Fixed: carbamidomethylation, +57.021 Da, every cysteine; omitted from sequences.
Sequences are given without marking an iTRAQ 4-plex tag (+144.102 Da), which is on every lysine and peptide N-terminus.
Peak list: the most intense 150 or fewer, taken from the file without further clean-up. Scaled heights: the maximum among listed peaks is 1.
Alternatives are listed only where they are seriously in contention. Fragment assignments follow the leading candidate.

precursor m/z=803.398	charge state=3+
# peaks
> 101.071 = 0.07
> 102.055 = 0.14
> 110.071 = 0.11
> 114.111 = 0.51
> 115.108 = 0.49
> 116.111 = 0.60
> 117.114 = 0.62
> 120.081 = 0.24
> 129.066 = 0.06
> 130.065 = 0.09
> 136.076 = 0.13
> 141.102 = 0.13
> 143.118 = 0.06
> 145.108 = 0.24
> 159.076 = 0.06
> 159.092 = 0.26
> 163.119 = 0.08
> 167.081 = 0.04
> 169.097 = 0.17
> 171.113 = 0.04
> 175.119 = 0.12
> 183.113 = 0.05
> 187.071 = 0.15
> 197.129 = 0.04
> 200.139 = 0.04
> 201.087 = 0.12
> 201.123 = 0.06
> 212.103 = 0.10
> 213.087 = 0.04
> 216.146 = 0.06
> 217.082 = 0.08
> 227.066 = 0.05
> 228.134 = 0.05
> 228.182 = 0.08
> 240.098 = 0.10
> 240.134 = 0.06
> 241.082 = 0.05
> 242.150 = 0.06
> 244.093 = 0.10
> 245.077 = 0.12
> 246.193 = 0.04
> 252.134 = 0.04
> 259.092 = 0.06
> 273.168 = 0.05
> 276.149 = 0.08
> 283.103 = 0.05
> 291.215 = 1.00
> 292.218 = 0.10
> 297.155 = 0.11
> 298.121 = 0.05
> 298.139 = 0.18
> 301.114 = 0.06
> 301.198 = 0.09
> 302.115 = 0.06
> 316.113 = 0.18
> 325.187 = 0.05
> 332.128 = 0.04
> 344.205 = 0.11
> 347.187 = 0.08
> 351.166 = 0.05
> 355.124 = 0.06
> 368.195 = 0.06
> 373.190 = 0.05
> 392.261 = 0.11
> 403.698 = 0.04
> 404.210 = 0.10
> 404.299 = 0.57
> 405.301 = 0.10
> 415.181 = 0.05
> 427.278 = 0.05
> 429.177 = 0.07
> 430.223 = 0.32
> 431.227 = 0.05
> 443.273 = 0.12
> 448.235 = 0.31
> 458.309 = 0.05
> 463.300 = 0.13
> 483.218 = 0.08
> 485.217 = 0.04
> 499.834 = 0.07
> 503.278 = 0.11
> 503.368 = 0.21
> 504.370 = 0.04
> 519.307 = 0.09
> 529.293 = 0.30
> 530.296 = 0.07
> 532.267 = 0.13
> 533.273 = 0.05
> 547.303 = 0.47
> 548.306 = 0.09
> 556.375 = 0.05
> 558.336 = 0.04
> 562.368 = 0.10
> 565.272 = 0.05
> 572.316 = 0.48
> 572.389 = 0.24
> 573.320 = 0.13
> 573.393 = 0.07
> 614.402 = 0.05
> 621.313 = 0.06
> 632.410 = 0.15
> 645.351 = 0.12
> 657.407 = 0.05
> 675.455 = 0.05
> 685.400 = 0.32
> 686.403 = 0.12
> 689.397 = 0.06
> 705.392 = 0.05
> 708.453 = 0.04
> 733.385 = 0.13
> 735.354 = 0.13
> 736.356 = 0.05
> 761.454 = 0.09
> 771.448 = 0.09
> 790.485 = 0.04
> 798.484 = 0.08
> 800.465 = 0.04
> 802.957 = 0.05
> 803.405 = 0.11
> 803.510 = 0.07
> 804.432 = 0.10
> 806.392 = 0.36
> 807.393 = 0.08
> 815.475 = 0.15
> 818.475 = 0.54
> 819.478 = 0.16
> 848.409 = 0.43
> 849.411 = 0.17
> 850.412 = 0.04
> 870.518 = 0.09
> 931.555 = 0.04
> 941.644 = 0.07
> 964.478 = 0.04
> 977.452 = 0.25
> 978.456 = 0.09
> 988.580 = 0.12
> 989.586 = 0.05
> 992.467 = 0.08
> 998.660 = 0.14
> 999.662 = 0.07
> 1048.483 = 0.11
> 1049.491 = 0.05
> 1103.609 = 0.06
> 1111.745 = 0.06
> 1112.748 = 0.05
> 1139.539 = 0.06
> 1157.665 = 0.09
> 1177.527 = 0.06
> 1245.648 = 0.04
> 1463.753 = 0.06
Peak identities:
* 291.215 = y1 +K
* 404.299 = y2 +L
* 503.368 = y3 +V
* 632.410 = y4 +E
* 761.454 = y5 +E
* 818.475 = y6 +G
* 931.555 = y7 +I
* 988.580 = y8 +G
* 1103.609 = y9 +D
* 276.149 = b1 +M
* 347.187 = b2 +A
* 448.235 = b3 +T
* 547.303 = b4 +V
* 733.385 = b5 +W
* 848.409 = b6 +D
* 977.452 = b7 +E
* 1048.483 = b8 +A
* 1177.527 = b9 +E
* 614.402 = y4-H2O
* 800.465 = y6-H2O
* 430.223 = b3-H2O
* 529.293 = b4-H2O
* 519.307 = a4
* 705.392 = a5
* 803.405 = prec^3
* 143.118 = int GI-CO
* 159.076 = int GE-CO
* 171.113 = int GI
* 183.113 = int TV-H2O
* 187.071 = int GE
* 201.087 = int EA
* 201.123 = int TV
* 217.082 = int DE-CO
* 227.066 = int DE-H2O
* 228.134 = int GIG
* 241.082 = int EE-H2O
* 244.093 = int QD
* 245.077 = int DE
* 259.092 = int EE
* 301.114 = int QDG
* 302.115 = int WD
* 316.113 = int DEA
* 415.181 = int GEEV
* 101.071 = immonium Q
* 102.055 = immonium E
* 159.092 = immonium W
* 145.108 = cleaved tag
* 114.111 = reporter ion
* 115.108 = reporter ion
* 116.111 = reporter ion
* 117.114 = reporter ion
* 292.218 = y1+i
* 405.301 = y2+i
* 431.227 = b3-H2O+i
* 504.370 = y3+i
* 530.296 = b4-H2O+i
* 548.306 = b4+i
* 819.478 = y6+i
* 849.411 = b6+i
* 850.412 = b6+2i
* 978.456 = b7+i
* 989.586 = y8+i
* 1049.491 = b8+i
First choice: MATVWDEAEQDGIGEEVLK (almost certain)
PTMs: only the fixed ones
Formula: C99[13C]6H166N24[15N]2O36S
Backbone bonds with an ion: 18 of 18
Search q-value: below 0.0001
Protein match: 26S proteasome regulatory subunit 6A (Psmc3, O88685)
Protein positions: 20-38
Neutral mass: 2407.172 Da
Stretches of unproven order: none

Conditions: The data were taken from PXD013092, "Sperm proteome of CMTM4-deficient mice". Species: Mus musculus. Sample details: material: sperm; itraq mix: Cmtm4 knockout and wild type. The digest was prepared with trypsin. Instrument of acquisition: Q Exactive.